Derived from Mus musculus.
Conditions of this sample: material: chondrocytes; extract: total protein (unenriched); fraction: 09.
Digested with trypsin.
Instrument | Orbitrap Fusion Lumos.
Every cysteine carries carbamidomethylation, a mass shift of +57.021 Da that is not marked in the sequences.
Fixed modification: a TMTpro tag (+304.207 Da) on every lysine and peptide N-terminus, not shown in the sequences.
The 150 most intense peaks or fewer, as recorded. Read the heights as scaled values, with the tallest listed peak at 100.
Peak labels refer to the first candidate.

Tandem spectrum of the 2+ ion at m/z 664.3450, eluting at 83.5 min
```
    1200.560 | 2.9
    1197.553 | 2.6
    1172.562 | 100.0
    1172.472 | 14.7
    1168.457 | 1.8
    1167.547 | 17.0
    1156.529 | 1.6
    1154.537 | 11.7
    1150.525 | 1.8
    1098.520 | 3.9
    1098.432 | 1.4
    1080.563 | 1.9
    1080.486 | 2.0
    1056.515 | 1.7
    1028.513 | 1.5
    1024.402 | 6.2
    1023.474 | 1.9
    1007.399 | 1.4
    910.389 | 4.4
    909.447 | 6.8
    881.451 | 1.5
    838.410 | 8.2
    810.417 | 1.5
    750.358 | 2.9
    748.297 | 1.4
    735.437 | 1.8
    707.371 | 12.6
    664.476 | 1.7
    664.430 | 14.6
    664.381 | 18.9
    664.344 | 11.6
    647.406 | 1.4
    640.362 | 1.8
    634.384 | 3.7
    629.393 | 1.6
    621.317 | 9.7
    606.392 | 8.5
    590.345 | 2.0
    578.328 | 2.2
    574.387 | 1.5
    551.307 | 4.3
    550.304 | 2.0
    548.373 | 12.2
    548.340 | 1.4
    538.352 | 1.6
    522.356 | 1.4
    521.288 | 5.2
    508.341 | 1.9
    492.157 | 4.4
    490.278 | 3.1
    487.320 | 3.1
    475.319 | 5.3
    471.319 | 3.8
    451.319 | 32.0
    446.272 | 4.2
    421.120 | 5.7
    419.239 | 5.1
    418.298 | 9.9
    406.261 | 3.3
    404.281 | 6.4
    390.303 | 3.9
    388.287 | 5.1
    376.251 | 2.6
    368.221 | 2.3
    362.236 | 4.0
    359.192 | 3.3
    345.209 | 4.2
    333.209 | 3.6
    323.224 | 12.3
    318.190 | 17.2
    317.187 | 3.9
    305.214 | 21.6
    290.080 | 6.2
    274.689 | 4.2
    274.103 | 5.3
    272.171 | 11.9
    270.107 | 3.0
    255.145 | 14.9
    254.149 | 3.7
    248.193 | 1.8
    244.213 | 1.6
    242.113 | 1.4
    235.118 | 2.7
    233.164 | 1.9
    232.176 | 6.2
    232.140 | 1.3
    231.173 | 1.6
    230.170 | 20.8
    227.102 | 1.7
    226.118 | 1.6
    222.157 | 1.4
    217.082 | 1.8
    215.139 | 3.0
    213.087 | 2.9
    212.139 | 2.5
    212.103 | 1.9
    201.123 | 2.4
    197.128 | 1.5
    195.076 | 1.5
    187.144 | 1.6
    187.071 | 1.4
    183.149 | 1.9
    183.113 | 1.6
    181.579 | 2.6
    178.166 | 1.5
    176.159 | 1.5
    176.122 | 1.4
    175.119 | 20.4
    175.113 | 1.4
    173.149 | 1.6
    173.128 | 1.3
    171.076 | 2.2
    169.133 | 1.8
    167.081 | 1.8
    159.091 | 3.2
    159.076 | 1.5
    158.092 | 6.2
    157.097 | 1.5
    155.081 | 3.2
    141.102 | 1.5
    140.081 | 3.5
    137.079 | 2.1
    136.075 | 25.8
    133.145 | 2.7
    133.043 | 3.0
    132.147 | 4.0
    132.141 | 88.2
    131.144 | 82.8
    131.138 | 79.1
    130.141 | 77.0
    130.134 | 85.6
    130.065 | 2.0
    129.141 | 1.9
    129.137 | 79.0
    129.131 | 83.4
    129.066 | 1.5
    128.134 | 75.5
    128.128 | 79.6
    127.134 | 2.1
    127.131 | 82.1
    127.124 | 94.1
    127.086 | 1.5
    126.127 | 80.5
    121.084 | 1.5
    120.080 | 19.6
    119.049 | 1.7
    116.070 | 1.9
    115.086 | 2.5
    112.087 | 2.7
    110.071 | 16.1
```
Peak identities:
112.087,immonium R-NH3
120.080,immonium F
121.084,immonium F iso1
126.127,reporter
127.124,reporter
127.131,reporter
127.134,reporter
128.128,reporter
128.134,reporter
129.131,reporter
129.137,reporter
129.141,reporter
130.134,reporter
130.141,reporter
131.138,reporter
131.144,reporter
132.141,reporter
132.147,reporter
133.043,immonium C(cam)
133.145,reporter
158.092,y1-NH3
175.119,y1
176.122,y1 iso1
255.145,y2-NH3
272.171,y2
305.214,tag ion
390.303,a1
418.298,b1
419.239,y3
421.120,int CEM
490.278,y4
492.157,int CEMA
578.328,b2
621.317,y5
664.344,precursor++
707.371,b3
750.358,y6
810.417,a4
838.410,b4
881.451,a5
909.447,b5
910.389,y7
1056.515,b6
ID: LCEMAFPR
Confidence in the match: 0.99
Modifications: only the fixed ones | Theoretical neutral mass: 1326.6749 Da | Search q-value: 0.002 | Taxon: Mus musculus | Order taken from the database: none